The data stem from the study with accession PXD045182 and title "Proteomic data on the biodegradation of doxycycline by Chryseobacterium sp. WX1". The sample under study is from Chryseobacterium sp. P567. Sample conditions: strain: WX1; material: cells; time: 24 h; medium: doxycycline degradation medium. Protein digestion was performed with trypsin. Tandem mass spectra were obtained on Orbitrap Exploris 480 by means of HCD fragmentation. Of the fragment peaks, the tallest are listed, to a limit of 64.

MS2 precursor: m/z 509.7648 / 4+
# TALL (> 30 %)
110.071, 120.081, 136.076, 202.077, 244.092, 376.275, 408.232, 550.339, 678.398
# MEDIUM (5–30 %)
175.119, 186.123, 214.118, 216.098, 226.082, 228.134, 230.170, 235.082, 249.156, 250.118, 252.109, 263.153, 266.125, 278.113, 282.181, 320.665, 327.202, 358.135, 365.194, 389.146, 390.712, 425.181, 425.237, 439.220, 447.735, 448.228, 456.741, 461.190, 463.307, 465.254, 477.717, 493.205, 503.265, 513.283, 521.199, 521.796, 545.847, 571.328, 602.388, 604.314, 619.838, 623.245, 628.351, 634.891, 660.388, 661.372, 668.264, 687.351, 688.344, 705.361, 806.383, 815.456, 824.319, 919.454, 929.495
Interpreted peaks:
  110.071 imm H
  120.081 imm F
  136.076 imm Y
  186.123 NV-CO internal
  214.118 NV internal
  216.098 a2
  226.082 b2-H2O
  228.134 LN internal
  230.170 cleaved tag
  244.092 b2
  250.118 NY-CO internal
  252.109 NH internal
  266.125 HQ internal
  278.113 NY internal
  327.202 LNV internal
  358.135 b3
  365.194 LNH internal
  376.275 y1
  408.232 y5++
  425.181 NYF internal
  456.741 y6-NH3++
  463.307 y2
  465.254 y6++
  493.205 a4
  513.283 y7-NH3++
  521.199 b4
  521.796 y7++
  550.339 y3
  571.328 y8++
  619.838 y9-NH3++
  628.351 y9++
  660.388 y4-H2O
  661.372 y4-NH3
  668.264 b5
  678.398 y4
  815.456 y5
  929.495 y6
Match: NENYFLNVLNHQSSK(tmt) 99%
Modifications: a TMT 6/10/11-plex tag on K15; Elemental formula: C87[13C]4H139N24[15N]O28; Theoretical neutral mass: 2035.0326 Da; Precursor mass error: -1.2 ppm; Share of listed intensity explained: 76%; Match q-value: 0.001; Measured neutral mass: 2035.030 Da